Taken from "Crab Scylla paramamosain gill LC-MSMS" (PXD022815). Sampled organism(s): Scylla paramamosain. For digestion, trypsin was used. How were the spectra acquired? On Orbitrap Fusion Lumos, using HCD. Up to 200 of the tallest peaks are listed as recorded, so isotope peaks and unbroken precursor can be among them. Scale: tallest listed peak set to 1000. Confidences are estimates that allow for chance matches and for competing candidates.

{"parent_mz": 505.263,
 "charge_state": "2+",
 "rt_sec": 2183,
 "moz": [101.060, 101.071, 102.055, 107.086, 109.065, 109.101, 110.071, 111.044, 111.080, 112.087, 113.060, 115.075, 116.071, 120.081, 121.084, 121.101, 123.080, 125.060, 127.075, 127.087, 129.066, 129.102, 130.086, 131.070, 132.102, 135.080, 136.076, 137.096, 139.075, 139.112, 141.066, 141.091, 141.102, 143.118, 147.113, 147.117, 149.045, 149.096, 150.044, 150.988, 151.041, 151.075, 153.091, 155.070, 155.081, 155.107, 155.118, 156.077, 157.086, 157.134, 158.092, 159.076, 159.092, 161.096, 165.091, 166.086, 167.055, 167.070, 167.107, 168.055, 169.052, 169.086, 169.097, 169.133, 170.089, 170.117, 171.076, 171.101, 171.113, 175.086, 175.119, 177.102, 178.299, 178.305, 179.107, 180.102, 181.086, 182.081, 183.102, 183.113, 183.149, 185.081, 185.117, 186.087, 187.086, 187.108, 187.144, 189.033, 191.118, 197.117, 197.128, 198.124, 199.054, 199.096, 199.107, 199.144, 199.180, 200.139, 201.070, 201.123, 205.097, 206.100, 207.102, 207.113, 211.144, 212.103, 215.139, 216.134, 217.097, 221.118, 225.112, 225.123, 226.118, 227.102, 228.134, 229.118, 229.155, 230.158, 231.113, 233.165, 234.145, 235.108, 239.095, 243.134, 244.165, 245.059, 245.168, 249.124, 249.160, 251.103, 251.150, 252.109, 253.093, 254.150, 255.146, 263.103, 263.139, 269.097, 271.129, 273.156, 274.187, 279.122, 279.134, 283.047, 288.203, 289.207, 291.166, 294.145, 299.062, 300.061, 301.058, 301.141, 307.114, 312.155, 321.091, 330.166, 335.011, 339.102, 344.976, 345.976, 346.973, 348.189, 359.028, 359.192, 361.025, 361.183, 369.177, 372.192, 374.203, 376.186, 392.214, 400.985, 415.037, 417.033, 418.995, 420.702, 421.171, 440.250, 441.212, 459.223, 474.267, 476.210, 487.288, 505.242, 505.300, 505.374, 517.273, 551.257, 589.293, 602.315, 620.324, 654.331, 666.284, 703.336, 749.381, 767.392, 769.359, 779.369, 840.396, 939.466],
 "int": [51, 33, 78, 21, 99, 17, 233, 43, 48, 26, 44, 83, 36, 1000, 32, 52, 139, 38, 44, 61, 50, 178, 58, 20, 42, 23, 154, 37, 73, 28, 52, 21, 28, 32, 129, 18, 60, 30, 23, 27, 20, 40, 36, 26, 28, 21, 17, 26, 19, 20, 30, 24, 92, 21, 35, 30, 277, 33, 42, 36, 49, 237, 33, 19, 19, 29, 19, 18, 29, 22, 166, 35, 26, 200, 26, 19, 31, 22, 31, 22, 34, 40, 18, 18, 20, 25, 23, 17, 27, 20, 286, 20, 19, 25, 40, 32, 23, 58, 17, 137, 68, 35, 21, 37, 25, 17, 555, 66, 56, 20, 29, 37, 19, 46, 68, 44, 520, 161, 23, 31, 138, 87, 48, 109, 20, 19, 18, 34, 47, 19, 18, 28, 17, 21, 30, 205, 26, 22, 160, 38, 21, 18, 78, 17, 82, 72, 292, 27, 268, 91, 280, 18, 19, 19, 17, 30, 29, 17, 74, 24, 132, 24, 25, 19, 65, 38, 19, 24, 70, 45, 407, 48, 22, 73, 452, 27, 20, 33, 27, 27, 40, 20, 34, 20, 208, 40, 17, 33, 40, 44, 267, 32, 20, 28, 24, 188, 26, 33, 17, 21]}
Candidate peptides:
- ELFDITGSK, probability 99%
Chemical formula: C45H72N10O16
Theoretical neutral mass: 1008.5128 Da
Intensity explained: 29%
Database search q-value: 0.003
From protein: protein-glutamine gamma-glutamyltransferase (O3P69_015979, A0AAW0T978)
Precursor neutral mass: 1008.511 Da
Order not fixed by the main ion series: E1-L2, D4-I5
Labelled peaks:
ion	m/z
imm. F	120.081
a2	215.139
y4	392.214
y3	291.166
y6	620.324
y7	767.392
y1-18	129.102
y2	234.145
y1	147.113
b2	243.134
a1	102.055
y4-18	374.203
y2-18	216.134
y1-17	130.086
int(LFD)	376.186
y6-18	602.315
y3-18	273.156
b2-18	225.123
y5-18	487.288
imm. F M+1	121.084
int(DIT)	330.166
y7-18	749.381
b3-18	372.192
int(DIT-18)	312.155
int(ITGS)	359.192